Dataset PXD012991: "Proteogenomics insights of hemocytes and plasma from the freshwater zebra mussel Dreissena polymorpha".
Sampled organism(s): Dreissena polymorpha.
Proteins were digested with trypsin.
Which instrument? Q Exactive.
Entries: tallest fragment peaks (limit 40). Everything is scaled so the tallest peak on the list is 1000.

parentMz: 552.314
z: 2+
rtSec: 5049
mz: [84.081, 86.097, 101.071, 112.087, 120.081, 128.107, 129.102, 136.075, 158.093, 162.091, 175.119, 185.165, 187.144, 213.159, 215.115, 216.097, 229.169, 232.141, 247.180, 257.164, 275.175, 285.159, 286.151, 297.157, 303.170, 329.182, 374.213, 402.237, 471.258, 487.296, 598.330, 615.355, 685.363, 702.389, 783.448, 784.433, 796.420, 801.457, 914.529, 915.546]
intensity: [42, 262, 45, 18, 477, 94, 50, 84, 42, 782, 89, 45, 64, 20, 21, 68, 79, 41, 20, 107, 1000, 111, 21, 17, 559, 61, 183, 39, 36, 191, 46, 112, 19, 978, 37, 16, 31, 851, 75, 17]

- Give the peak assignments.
  175.12  y1 +R
232.14  y2 +G
374.21  y4 +AA
487.30  y5 +L
615.36  y6 +Q
702.39  y7 +S
914.53  y9 +LV
303.17  b2 +[Acetyl]-FL
402.24  b3 +V
801.46  b7
158.09  y1-NH3
215.12  y2-NH3
286.15  y3-NH3
598.33  y6-NH3
685.36  y7-NH3
285.16  b2-H2O
471.26  b4-H2O
783.45  b7-H2O
784.43  b7-NH3
162.09  a1
275.18  a2
185.17  internal LV-CO
213.16  internal LV
216.10  internal SQ
329.18  internal SQL
86.10  imm L/I
101.07  imm Q
112.09  imm R-NH3
120.08  imm F

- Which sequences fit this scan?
  [Acetyl]-FLVSQLAAGR 85%

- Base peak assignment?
  You are looking at a2 at m/z 275.175, which corresponds to the first 2 residues (FL), charge 1+, minus CO.